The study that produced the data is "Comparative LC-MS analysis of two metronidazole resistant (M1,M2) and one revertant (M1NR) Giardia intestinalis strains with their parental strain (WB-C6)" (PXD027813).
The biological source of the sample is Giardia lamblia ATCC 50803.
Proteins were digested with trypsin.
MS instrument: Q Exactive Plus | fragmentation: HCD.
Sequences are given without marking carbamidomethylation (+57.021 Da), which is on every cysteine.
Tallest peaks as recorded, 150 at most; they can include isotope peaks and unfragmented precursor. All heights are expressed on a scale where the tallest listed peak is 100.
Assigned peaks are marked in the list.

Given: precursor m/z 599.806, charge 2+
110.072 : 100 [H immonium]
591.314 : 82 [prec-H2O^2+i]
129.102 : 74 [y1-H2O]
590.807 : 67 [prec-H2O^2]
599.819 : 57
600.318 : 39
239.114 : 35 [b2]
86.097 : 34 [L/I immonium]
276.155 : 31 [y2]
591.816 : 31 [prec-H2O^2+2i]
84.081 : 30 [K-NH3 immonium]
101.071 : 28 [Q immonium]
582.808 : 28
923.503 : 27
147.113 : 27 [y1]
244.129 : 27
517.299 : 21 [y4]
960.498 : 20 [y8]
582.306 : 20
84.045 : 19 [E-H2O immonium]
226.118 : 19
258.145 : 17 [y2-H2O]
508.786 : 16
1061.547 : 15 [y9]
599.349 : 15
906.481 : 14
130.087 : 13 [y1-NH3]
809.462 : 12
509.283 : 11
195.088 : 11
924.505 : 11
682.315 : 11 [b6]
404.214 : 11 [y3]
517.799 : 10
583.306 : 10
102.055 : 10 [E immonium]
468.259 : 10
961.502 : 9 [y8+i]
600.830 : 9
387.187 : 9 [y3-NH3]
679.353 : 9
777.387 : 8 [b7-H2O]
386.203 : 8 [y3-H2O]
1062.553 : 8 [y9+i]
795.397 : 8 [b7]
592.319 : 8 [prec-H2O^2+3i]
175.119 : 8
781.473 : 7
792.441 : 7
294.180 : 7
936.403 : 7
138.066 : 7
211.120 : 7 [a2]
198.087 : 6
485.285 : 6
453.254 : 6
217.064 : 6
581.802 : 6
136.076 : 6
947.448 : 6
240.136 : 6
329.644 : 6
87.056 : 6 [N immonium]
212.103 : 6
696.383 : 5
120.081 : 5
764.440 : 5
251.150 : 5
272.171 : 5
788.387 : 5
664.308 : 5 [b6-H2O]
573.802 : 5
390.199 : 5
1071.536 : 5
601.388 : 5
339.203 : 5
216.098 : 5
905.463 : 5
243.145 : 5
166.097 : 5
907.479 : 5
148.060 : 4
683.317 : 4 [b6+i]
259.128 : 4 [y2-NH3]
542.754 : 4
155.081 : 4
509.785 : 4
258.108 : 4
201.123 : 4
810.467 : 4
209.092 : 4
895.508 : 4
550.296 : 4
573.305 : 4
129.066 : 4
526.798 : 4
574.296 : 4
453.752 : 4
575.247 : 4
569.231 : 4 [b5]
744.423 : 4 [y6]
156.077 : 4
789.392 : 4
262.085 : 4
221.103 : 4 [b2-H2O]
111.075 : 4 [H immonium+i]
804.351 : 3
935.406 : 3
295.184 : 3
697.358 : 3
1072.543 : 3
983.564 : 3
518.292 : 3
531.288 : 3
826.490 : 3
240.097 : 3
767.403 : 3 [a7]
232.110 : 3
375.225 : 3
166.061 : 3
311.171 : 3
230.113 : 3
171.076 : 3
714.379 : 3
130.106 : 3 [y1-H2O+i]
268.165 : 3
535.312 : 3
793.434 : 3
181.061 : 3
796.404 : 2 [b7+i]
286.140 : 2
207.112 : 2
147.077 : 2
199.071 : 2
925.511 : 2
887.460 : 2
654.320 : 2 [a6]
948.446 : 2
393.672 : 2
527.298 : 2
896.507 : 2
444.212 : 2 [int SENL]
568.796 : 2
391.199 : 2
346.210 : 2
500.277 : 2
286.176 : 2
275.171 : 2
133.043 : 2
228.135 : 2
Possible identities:
#1 HTSENLLQEK [confident]
Molecular formula: C50H83N15O19 | Share of listed intensity explained: 53% | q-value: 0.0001 | Source protein: Uncharacterized protein (GL50803_0015995, A8BI37) | Location: 546-555 | Neutral mass: 1197.597 Da
Probable co-eluting peptide: QSLRPNLNKE, charge 2, m/z 599.83; its peaks: 148.060 y1, 216.098 b2, 390.199 y3, 485.285 b4, 696.383 b6, 714.379 y6, 809.462 b7, 923.503 b8, 983.564 y8